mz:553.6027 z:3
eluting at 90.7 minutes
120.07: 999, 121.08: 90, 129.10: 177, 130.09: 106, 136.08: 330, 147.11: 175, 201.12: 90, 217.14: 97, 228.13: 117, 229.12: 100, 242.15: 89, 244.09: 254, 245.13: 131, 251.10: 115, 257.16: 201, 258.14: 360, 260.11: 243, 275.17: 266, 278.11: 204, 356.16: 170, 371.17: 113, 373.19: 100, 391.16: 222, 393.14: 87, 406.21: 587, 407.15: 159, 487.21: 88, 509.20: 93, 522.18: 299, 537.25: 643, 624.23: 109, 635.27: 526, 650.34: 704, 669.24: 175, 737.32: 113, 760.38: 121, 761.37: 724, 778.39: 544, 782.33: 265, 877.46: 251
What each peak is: 147.11 [y1 +K], 275.17 [y2 +Q], 406.21 [y3 +M], 537.25 [y4 +M], 650.34 [y5 +L], 778.39 [y6 +Q], 877.46 [y7 +V], 229.12 [b2 +ID], 635.27 [b5 +YNE], 782.33 [b6 +F], 129.10 [y1-H2O], 130.09 [y1-NH3], 257.16 [y2-H2O], 258.14 [y2-NH3], 761.37 [y6-NH3], 201.12 [a2], 217.14 [int. LM-CO], 228.13 [int. VQ], 242.15 [int. QL], 244.09 [int. NE], 245.13 [int. LM], 260.11 [int. MQ], 278.11 [int. YN], 373.19 [int. QLM], 393.14 [int. DYN], 407.15 [int. YNE], 522.18 [int. DYNE], 136.08 [imm(Y)]
Ranked matches:
1. IDYNEFVQLMMQK - very high, 99%
Modified residues: none
Chemical formula: C74H115N17O22S2
Error: +1.1 ppm
Share of listed intensity explained: 76%
Bonds covered: 9 of 12
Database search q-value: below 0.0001
From protein: Calmodulin (SMACR_04466, A0A8S8ZUQ1)
Taxon: Sordaria macrospora

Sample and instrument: The material is from Sordaria macrospora. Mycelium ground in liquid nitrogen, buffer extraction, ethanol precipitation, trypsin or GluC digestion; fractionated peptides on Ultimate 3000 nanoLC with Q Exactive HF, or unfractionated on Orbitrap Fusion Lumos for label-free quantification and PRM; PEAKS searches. Sample conditions: strain: R19027 (wild type); genotype: wild type; genome: PRJNA391581; material: mycelium; time: 7 days; medium: BMM liquid medium; method: trypsin digestion, pH 8. The digestion used trypsin.